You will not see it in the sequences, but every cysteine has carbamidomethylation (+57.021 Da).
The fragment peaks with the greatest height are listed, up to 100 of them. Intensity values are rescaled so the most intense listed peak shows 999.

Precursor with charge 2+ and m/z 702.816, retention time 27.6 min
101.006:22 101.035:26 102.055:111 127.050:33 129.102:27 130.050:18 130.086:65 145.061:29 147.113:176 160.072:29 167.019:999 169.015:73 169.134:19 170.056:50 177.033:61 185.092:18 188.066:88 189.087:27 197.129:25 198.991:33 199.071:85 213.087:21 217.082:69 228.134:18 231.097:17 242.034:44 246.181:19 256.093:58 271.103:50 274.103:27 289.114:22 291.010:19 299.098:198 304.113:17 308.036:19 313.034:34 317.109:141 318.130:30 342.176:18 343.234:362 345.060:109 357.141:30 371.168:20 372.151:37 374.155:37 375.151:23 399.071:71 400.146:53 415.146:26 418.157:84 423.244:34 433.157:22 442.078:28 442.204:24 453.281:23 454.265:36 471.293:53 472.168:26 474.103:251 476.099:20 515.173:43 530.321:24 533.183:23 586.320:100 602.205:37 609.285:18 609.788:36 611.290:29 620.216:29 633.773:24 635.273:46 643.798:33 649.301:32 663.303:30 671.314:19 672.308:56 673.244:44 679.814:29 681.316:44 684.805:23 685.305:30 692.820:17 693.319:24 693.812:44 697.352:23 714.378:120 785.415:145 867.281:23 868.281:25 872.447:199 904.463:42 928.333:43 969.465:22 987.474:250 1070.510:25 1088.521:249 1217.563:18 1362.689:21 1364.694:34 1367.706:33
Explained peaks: {"b1": 101.035, "imm(E)": 102.055, "y1-H2O": 129.102, "y1-NH3": 130.086, "y1": 147.113, "a2": 160.072, "internal PV-CO": 169.134, "b2-H2O": 170.056, "b2": 188.066, "internal SE-CO": 189.087, "internal PV": 197.129, "internal SE-H2O": 199.071, "internal ET-H2O": 213.087, "internal SE": 217.082, "internal ET": 231.097, "y2": 246.181, "internal DSA-H2O": 256.093, "internal DSA": 274.103, "a3": 289.114, "b3-H2O": 299.098, "internal TDS": 304.113, "b3": 317.109, "internal SET": 318.130, "y3": 343.234, "internal QDQ": 372.151, "internal TDSA": 375.151, "b4-H2O": 400.146, "b4": 418.157, "internal SETD": 433.157, "y4-H2O": 453.281, "y4-NH3": 454.265, "y4": 471.293, "b5-H2O": 515.173, "b5": 533.183, "y5": 586.320, "b6-H2O": 602.205, "y11++": 609.285, "b6": 620.216, "y12-H2O++": 643.798, "b7-H2O": 673.244, "precursor-H2O++": 693.812, "y6-NH3": 697.352, "y6": 714.378, "y7": 785.415, "y8": 872.447, "y9-H2O": 969.465, "y9": 987.474, "y10-H2O": 1070.510, "y10": 1088.521, "y11": 1217.563}
Proposed peptide: [Carbamyl]-GSETDSAQDQPVK
Assignment confidence: 0.99
PTMs: carbamylation on the N-terminus
Explained intensity: 55%
Source protein: Glycylpeptide N-tetradecanoyltransferase 1 (NMT1, P30419)
Organism: Homo sapiens
Order taken from the database: none

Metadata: Derived from Homo sapiens. Experimental condition: material: cells; strain: 143B.TK- and its rho0 derivative (mixed); method: SILAC labelling, Q Exactive; silac mix: rho0 cells versus parental 143B.TK- cells. For digestion, trypsin was used. Fragmented by HCD.